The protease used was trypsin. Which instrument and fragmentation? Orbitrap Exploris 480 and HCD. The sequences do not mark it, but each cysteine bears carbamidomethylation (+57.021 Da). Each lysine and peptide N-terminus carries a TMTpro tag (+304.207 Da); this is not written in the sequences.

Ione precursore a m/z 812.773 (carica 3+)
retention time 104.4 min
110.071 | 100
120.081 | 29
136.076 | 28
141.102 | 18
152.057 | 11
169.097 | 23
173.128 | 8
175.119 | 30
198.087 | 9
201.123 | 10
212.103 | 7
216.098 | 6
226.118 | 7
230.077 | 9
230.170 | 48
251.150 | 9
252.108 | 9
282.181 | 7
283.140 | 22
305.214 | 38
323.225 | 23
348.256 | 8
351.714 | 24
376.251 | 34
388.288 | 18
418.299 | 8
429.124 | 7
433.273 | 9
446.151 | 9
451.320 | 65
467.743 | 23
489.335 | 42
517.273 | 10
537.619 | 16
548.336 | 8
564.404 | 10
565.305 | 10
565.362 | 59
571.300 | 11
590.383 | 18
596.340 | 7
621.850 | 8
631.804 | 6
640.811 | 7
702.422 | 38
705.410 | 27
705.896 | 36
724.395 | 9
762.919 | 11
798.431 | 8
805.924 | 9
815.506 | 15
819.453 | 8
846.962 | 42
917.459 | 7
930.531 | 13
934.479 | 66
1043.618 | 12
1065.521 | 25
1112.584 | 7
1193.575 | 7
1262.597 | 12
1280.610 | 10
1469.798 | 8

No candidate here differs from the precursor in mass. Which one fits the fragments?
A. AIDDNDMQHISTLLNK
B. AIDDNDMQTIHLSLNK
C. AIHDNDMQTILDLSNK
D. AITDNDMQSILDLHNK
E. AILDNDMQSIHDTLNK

D, that is, AITDNDMQSILDLHNK. For the b and y ions, the match counts are 4 for A, 4 for B, 4 for C, 16 for D and 4 for E.

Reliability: 99%
Peak assignments: imm H = 110.071, internal SI-CO = 173.128, internal QS-H2O = 198.087, internal SI = 201.123, internal QS = 216.098, internal DN = 230.077, internal LH = 251.150, internal HN = 252.108, whole tag = 305.214, a_1 = 348.256, y_3(2+) = 351.714, b_1 = 376.251, internal TDND = 446.151, y_1 = 451.320, b_2 = 489.335, y_2-NH3 = 548.336, y_2 = 565.362, b_3 = 590.383, y_3 = 702.422, b_4 = 705.410, y_4 = 815.506, b_5 = 819.453, b_6-NH3 = 917.459, y_5 = 930.531, b_6 = 934.479, y_6 = 1043.618, b_7 = 1065.521, b_8 = 1193.575, b_9-H2O = 1262.597, b_9 = 1280.610